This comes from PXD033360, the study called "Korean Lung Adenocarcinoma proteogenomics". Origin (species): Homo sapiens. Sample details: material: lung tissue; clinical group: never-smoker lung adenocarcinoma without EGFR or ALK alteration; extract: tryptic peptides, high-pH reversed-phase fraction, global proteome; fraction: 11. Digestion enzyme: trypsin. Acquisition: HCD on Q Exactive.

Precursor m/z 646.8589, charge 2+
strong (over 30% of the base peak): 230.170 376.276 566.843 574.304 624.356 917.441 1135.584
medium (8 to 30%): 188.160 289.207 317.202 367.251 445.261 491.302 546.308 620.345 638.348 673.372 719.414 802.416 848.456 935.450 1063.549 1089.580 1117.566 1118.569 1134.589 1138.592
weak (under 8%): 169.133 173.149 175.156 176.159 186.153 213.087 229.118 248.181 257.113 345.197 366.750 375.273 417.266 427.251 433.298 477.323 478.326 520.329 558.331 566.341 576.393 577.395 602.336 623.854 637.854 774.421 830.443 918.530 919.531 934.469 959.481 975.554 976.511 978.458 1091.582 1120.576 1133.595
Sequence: (+229.16)-SQEVEDK(+229.16) - confident, 99%
Chemical formula: C49[13C]8H95N11[15N]2O20
Theoretical neutral mass: 1291.7025 Da
Mass error: +0.5 ppm
Share of listed intensity explained: 55%
Cleavages seen: 6 of 6
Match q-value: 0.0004
Observed mass: 1291.703 Da
Residues whose order the peaks leave open: none
Fragment ions:
- 376.276: y1
- 491.302: y2
- 620.345: y3
- 719.414: y4
- 848.456: y5
- 976.511: y6
- 317.202: b1
- 445.261: b2
- 574.304: b3
- 673.372: b4
- 802.416: b5
- 917.441: b6
- 602.336: y3-H2O
- 830.443: y5-H2O
- 959.481: y6-NH3
- 427.251: b2-H2O
- 289.207: a1
- 417.266: a2
- 546.308: a3
- 774.421: a5
- 637.854: prec-H2O 2+
- 638.348: prec-NH3 2+
- 229.118: int(EV)
- 230.170: cleaved tag